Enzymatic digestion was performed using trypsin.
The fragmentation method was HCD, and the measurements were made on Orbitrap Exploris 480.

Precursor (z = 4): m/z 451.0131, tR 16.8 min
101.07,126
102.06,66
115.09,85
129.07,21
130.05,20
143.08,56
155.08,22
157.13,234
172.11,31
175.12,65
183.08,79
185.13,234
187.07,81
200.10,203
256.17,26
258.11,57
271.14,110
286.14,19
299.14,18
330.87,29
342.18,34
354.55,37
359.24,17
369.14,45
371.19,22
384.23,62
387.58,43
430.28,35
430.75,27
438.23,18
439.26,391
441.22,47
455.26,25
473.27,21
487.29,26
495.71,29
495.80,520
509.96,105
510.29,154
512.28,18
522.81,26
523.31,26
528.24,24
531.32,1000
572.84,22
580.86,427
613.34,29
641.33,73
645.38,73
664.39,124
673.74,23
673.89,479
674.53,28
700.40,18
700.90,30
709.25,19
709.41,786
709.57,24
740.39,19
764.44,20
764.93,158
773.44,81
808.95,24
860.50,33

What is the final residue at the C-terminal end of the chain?
The residue is arginine (R).

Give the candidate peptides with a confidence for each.
IAAQAGEVALGRPHALAR
Certainty: 0.99

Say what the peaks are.
175.12 (y1), 359.24 (y3), 430.28 (y4), 664.39 (y6), 439.26 (y8++), 495.80 (y9++), 330.87 (y9+++), 531.32 (y10++), 354.55 (y10+++), 580.86 (y11++), 387.58 (y11+++), 645.38 (y12++), 673.89 (y13++), 709.41 (y14++), 473.27 (y14+++), 773.44 (y15++), 808.95 (y16++), 185.13 (b2), 256.17 (b3), 384.23 (b4), 455.26 (b5), 512.28 (b6), 641.33 (b7), 740.39 (b8), 860.50 (y8-NH3), 430.75 (y8-NH3++), 487.29 (y9-NH3++), 522.81 (y10-NH3++), 700.40 (y14-H2O++), 700.90 (y14-NH3++), 764.44 (y15-H2O++), 764.93 (y15-NH3++), 438.23 (b5-NH3), 157.13 (a2), 115.09 (int AA-CO), 129.07 (int AG), 143.08 (int AA), 172.11 (int AQ-CO), 187.07 (int GE), 200.10 (int AQ), 258.11 (int AGE), 271.14 (int AAQ), 286.14 (int GEV), 342.18 (int AAQA), 101.07 (imm Q), 102.06 (imm E), 523.31 (y10-NH3++ 13C)

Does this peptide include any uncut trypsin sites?
Missed sites: 0.

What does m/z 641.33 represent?
mz=641.33; ion=b7; description=the first 7 residues (IAAQAGE), charge 1+

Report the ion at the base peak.
The annotation at m/z 531.32 is y10++, which stands for the last 10 residues (ALGRPHALAR), charge 2+.